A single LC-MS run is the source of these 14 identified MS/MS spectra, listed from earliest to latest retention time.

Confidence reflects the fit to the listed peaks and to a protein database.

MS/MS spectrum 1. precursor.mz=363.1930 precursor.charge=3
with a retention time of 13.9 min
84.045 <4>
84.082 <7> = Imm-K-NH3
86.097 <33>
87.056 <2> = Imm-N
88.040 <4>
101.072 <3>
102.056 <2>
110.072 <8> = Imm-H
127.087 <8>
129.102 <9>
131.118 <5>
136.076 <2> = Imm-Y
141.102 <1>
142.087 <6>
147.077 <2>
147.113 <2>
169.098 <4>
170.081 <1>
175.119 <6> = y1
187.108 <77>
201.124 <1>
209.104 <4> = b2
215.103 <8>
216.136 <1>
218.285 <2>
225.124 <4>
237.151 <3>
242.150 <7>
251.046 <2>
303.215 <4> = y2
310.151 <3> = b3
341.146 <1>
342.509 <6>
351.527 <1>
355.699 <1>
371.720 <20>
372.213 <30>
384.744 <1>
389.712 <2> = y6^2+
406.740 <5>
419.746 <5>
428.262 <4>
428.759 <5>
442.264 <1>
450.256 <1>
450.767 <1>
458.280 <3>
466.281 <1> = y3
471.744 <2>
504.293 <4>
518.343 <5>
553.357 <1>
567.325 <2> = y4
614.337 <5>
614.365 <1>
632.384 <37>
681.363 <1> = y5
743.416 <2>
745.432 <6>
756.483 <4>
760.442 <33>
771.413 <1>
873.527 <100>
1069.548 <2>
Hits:
1. HATPNTYKR, high
Intensity explained: 8%
Backbone bonds with an ion: 7 of 8
Species: Homo sapiens
Precursor neutral mass: 1086.557 Da
Likely interfering peptide: DVIQNSKRK (3+), giving y1 = 147.113, b2 = 215.103, y4 = 518.343, y5 = 632.384, y6 = 760.442, y7 = 873.527

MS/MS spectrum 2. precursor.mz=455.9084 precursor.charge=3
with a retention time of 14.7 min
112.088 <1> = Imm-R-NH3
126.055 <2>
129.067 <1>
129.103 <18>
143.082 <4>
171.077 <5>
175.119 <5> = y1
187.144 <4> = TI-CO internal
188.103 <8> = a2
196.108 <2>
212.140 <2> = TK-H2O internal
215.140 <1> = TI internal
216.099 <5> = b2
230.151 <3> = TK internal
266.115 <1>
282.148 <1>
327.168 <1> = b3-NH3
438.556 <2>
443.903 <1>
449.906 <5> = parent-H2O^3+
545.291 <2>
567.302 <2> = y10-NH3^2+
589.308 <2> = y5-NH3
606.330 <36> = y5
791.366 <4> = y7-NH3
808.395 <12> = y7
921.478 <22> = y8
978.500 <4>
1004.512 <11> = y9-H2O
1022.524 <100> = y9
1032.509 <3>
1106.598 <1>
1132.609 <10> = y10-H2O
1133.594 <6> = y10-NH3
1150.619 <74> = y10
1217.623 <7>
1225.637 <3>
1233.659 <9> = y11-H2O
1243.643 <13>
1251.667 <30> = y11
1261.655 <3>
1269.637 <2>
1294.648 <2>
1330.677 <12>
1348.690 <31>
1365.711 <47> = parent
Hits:
1. NTKTISDSTSRR, very high
Intensity explained: 77%
Backbone bonds with an ion: 7 of 11
Species: Homo sapiens
Precursor neutral mass: 1364.703 Da

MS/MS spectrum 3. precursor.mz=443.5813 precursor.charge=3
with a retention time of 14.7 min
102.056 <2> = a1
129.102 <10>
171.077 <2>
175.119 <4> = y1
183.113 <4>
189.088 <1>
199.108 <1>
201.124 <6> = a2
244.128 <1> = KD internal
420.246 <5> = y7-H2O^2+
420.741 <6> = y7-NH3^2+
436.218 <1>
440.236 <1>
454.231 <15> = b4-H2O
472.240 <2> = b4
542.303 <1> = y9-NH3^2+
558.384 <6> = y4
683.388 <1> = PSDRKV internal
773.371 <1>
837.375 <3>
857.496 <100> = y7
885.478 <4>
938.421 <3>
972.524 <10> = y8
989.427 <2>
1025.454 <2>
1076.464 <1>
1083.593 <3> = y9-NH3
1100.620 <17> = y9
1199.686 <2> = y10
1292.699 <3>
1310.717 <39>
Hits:
1. EVKDPSDRKVR, very high
Intensity explained: 69%
Backbone bonds with an ion: 6 of 10
Species: Homo sapiens
Precursor neutral mass: 1327.722 Da

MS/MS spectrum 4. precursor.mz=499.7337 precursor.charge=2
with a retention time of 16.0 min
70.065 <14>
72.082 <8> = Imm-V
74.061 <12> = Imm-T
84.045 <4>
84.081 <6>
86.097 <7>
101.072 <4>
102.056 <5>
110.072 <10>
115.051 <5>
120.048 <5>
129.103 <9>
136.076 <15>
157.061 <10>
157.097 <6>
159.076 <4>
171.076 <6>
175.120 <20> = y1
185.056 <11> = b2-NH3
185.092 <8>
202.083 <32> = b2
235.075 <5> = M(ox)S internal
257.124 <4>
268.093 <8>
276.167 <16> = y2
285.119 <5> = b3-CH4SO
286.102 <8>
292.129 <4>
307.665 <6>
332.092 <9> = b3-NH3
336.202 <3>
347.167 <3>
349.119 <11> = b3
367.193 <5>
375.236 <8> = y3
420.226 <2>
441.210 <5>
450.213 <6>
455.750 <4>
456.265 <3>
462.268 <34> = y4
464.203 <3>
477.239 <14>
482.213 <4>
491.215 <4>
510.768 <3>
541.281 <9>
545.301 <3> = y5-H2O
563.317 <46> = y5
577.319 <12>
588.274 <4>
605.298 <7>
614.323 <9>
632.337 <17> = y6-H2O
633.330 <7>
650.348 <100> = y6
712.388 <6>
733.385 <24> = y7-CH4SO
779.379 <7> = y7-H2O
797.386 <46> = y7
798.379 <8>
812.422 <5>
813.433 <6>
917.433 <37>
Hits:
1. SNM(ox)STSVTR, very high
Intensity explained: 56%
Backbone bonds with an ion: 7 of 8
Species: Homo sapiens
Precursor neutral mass: 997.453 Da

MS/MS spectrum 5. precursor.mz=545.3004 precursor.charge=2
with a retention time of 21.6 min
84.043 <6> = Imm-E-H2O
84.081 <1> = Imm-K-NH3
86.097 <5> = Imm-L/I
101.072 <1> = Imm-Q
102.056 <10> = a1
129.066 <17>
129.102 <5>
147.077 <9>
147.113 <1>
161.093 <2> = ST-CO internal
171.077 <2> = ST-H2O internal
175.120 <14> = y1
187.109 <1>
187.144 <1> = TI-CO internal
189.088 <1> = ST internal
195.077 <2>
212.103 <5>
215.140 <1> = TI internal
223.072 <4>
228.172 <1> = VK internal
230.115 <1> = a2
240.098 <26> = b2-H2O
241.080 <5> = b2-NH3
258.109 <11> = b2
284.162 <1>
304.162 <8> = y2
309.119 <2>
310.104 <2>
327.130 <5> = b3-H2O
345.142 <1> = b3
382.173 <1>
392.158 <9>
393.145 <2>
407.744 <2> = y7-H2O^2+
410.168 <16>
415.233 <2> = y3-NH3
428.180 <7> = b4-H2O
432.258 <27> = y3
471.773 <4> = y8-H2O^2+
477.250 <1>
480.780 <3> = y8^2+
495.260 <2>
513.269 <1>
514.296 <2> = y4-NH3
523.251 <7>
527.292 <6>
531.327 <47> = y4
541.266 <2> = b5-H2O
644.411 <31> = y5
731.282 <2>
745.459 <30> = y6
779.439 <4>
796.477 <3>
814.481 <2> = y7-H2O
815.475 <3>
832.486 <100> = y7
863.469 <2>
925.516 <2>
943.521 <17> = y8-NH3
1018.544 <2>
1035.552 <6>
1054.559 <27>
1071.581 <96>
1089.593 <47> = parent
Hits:
1. EQSTIVKER, very high
Intensity explained: 64%
Backbone bonds with an ion: 8 of 8
Species: Homo sapiens
Precursor neutral mass: 1088.586 Da

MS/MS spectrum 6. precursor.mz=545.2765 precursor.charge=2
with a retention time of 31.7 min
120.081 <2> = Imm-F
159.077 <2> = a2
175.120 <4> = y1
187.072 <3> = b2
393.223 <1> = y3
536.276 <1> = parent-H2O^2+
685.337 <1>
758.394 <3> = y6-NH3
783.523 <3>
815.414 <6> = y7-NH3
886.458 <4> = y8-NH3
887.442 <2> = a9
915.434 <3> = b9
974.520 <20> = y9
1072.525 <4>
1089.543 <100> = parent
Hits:
1. DAAGPREAFR, high
Intensity explained: 95%
Backbone bonds with an ion: 4 of 9
Species: Homo sapiens
Precursor neutral mass: 1088.538 Da

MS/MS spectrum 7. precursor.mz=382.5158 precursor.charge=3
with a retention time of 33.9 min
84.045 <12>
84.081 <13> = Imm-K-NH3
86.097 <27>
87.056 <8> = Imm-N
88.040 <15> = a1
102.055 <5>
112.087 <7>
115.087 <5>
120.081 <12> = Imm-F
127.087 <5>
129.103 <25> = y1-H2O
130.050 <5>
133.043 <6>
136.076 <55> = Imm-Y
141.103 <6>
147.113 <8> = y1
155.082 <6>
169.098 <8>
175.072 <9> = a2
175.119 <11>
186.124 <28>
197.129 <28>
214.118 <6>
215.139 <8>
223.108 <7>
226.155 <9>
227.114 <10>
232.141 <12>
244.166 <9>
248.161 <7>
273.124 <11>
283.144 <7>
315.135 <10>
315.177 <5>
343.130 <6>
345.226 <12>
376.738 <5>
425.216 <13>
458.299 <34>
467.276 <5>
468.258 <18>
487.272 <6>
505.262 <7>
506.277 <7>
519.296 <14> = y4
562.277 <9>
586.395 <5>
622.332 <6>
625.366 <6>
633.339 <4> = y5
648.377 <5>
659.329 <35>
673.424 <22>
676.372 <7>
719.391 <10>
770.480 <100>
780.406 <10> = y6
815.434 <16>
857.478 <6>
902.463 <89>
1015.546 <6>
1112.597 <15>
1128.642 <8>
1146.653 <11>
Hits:
1. DSYFNPKM(ox)K, high
Intensity explained: 19%
Backbone bonds with an ion: 4 of 8
Species: Homo sapiens
Precursor neutral mass: 1144.526 Da
Likely interfering peptide: NVYPSKPLTK (3+), giving b2 = 214.118, y2 = 248.161, y4 = 458.299, y5 = 586.395, y6 = 673.424, y7 = 770.480

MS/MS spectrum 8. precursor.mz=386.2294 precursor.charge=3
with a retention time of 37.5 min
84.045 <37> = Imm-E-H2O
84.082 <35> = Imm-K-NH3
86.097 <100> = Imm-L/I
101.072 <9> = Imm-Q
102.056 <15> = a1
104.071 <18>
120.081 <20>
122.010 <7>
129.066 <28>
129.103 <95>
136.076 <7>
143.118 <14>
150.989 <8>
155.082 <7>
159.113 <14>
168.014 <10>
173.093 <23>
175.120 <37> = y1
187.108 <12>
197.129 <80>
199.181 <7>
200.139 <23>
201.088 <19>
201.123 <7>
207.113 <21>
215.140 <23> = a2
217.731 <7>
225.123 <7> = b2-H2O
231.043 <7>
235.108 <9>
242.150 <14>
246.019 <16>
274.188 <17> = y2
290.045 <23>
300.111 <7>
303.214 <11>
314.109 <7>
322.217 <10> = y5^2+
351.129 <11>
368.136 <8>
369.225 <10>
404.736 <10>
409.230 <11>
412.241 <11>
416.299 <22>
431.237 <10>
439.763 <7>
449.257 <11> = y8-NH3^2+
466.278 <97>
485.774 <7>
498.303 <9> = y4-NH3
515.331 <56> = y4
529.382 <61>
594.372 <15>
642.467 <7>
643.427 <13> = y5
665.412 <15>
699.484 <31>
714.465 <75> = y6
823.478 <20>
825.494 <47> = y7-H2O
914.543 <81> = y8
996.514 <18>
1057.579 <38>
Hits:
1. EIAEAKQIVR, very high
Intensity explained: 39%
Backbone bonds with an ion: 6 of 9
Species: Homo sapiens
Precursor neutral mass: 1155.666 Da

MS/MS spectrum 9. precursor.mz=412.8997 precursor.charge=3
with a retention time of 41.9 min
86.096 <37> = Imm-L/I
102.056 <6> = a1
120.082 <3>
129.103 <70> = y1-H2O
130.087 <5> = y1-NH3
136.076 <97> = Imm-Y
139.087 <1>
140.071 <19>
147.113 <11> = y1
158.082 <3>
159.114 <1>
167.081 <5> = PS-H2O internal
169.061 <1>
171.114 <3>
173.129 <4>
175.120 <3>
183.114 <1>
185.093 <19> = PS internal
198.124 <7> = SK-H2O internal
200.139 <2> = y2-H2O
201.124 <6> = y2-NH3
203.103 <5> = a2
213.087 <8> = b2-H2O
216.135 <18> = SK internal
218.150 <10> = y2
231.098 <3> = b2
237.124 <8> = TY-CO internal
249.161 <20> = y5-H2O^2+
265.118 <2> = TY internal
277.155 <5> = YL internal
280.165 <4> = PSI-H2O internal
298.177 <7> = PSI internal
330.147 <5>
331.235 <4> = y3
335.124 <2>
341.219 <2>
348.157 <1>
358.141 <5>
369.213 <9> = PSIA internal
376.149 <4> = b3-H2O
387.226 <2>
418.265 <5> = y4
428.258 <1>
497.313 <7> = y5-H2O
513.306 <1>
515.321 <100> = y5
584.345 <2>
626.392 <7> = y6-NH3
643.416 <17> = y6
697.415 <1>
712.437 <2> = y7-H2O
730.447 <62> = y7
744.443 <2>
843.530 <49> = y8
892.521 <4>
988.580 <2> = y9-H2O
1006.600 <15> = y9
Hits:
1. ETYLSKPSIAK, very high
Intensity explained: 90%
Backbone bonds with an ion: 9 of 10
Species: Homo sapiens
Precursor neutral mass: 1235.677 Da

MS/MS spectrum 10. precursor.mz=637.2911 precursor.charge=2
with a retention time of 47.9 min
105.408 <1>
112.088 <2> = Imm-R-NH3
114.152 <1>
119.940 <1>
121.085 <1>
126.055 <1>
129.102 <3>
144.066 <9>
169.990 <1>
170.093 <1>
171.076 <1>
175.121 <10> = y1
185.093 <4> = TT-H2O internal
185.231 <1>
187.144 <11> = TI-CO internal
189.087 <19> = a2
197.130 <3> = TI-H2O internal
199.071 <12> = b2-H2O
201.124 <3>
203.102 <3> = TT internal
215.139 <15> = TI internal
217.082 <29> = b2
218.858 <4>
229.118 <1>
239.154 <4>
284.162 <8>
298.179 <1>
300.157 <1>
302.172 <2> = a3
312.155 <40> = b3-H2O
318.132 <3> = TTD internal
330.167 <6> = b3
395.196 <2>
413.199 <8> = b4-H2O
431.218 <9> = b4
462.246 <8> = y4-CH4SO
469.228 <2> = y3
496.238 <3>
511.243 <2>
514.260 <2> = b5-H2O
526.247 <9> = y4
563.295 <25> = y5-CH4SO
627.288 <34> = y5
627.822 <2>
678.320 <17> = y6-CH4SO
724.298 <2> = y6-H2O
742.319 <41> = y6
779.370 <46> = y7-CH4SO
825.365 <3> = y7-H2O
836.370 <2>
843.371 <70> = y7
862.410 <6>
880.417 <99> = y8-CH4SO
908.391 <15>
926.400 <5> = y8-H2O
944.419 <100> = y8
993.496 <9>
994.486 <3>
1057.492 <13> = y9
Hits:
1. DTITTDTGFM(ox)R, very high
Intensity explained: 88%
Backbone bonds with an ion: 8 of 10
Species: Homo sapiens
Precursor neutral mass: 1272.568 Da

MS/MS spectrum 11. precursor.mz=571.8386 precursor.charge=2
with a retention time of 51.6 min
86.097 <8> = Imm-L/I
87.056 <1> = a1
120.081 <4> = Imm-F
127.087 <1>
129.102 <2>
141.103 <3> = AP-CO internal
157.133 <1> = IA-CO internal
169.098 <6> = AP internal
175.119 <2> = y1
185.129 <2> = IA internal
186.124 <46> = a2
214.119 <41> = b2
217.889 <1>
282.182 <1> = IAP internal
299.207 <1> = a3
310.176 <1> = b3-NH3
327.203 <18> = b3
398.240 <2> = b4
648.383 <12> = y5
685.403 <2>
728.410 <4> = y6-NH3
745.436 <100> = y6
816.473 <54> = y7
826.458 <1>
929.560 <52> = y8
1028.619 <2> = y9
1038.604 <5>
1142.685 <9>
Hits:
1. NVIAPPKFTR, very high
Intensity explained: 95%
Backbone bonds with an ion: 6 of 9
Species: Homo sapiens
Precursor neutral mass: 1141.663 Da

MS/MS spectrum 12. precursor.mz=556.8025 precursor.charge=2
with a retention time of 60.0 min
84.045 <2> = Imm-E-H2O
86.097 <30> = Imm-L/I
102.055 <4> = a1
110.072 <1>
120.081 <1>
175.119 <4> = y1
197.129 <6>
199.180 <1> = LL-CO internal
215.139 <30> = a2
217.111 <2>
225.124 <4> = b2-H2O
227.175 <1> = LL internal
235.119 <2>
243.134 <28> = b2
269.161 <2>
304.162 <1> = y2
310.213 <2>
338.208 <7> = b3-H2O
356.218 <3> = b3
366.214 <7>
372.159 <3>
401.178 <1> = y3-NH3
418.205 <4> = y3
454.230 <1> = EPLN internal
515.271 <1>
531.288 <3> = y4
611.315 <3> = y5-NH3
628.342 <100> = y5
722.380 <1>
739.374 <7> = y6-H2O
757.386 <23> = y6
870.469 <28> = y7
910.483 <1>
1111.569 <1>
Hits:
1. ELLEPLNER, very high
Intensity explained: 90%
Backbone bonds with an ion: 7 of 8
Species: Homo sapiens
Precursor neutral mass: 1111.590 Da

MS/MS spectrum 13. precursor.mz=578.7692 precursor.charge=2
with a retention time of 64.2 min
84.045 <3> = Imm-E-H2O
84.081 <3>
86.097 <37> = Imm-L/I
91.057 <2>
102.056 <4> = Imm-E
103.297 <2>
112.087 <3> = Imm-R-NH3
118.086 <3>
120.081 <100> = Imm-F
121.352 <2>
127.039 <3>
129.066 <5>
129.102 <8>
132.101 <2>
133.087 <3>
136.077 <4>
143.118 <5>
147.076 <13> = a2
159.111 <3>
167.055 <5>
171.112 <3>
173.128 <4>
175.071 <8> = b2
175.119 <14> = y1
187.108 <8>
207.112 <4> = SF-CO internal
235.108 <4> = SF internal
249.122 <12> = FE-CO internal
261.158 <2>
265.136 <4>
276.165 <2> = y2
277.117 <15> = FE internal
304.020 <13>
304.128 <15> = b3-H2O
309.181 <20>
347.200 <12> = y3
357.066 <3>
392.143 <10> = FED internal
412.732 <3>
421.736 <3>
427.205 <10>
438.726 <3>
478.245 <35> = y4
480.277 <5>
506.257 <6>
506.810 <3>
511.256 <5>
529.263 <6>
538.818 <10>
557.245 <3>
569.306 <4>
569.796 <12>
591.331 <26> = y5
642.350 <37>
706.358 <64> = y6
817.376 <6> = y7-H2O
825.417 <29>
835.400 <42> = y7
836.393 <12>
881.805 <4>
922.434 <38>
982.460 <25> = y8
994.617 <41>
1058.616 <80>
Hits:
1. SSFEDIMATR, very high
Intensity explained: 52%
Backbone bonds with an ion: 8 of 9
Species: Homo sapiens
Precursor neutral mass: 1155.524 Da

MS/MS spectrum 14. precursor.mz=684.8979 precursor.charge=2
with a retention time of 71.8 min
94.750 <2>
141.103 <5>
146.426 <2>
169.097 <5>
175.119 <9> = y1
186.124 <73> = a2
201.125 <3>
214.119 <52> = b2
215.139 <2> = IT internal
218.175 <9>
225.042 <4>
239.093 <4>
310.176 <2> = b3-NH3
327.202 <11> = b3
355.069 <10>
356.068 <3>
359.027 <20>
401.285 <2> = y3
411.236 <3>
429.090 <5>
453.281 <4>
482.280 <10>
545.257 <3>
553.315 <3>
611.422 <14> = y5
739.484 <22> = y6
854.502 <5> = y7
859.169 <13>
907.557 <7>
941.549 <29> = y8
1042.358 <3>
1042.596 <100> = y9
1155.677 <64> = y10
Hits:
1. NVITSDQPILLR, very high
Intensity explained: 77%
Backbone bonds with an ion: 8 of 11
Species: Homo sapiens
Precursor neutral mass: 1367.781 Da

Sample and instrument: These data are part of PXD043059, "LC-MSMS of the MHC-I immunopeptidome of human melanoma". Organism(s): Homo sapiens. Conditions of this sample: extract: MHC class I immunoprecipitated peptides. No protease step here; the peptides were measured undigested. The instrument was orbitrap.